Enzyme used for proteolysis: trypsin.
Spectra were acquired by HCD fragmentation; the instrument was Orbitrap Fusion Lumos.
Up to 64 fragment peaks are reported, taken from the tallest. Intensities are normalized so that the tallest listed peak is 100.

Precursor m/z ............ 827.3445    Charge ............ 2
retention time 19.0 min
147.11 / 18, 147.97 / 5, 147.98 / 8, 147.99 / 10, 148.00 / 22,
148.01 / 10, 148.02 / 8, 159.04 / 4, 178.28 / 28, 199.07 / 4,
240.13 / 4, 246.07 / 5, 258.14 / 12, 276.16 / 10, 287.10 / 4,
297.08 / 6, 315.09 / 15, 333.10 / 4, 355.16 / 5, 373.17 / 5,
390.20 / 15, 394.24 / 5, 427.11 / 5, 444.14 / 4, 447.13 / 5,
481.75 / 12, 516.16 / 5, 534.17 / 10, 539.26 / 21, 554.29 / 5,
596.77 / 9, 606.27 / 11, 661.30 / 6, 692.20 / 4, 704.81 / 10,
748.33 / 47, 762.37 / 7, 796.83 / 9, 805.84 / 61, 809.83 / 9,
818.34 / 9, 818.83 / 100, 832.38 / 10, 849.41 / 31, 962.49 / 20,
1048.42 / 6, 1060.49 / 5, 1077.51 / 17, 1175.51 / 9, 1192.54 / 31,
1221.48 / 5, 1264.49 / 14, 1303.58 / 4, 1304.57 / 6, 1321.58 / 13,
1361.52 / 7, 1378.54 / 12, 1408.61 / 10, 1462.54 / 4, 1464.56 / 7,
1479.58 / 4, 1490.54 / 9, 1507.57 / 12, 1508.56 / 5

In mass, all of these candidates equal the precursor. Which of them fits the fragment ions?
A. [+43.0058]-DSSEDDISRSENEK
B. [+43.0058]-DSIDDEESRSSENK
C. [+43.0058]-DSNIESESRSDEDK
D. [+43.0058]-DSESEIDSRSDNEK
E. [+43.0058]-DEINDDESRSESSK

Candidate A, [+43.0058]-DSSEDDISRSENEK. b and y ions matched to peaks: 25 for A, 9 for B, 7 for C, 13 for D and 4 for E.

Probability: 0.90
Ions assigned:
- 147.11: y1+
- 276.16: y2+
- 390.20: y3+
- 606.27: y5+
- 762.37: y6+
- 849.41: y7+
- 962.49: y8+
- 481.75: y8++
- 1077.51: y9+
- 539.26: y9++
- 1192.54: y10+
- 596.77: y10++
- 1321.58: y11+
- 661.30: y11++
- 1408.61: y12+
- 704.81: y12++
- 748.33: y13++
- 159.04: b1+
- 246.07: b2+
- 333.10: b3+
- 692.20: b6+
- 1048.42: b9+
- 1264.49: b11+
- 1378.54: b12+
- 1507.57: b13+
- 258.14: y2-H2O+
- 373.17: y3-NH3+
- 832.38: y7-NH3+
- 1060.49: y9-NH3+
- 1175.51: y10-NH3+
- 1303.58: y11-H2O+
- 1304.57: y11-NH3+
- 315.09: b3-H2O+
- 444.14: b4-H2O+
- 1361.52: b12-NH3+
- 1490.54: b13-NH3+
- 1479.58: a13+
- 818.34: precursor-H2O++
- 818.83: precursor-NH3++
- 447.13: int SEDD